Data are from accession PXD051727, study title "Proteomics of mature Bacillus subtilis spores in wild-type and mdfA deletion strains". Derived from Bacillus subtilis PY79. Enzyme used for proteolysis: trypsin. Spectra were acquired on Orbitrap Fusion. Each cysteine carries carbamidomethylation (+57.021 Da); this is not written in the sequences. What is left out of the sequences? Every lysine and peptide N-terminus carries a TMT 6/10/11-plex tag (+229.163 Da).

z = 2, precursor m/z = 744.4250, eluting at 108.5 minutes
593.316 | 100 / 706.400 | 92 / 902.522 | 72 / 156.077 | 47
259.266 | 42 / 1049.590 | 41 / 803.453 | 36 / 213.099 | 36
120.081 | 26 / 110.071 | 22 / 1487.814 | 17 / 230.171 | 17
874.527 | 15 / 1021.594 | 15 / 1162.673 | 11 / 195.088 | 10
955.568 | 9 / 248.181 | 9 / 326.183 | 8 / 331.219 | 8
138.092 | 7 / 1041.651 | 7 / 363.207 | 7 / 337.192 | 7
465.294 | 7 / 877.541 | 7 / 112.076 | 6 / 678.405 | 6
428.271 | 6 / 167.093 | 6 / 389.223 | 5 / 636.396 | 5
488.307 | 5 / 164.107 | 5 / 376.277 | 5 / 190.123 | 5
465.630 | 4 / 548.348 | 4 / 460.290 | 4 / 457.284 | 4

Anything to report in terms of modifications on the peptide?
No reportable modification.

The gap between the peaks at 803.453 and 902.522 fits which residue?
Measured gap 99.069 versus residue mass 99.068: a match to valine (V).

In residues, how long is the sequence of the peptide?
It has 11 residues.

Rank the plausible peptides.
1) TFDLPVFLLGH (prob. 99%)

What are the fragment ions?
110.07 H immonium
120.08 F immonium
156.08 y1
195.09 y2-H2O
213.10 y2
230.17 cleaved tag
326.18 y3
331.22 b1
457.28 int. LPVF
593.32 b3
678.41 a4
706.40 b4
803.45 b5
874.53 a6
902.52 b6
1021.59 a7
1049.59 b7
1162.67 b8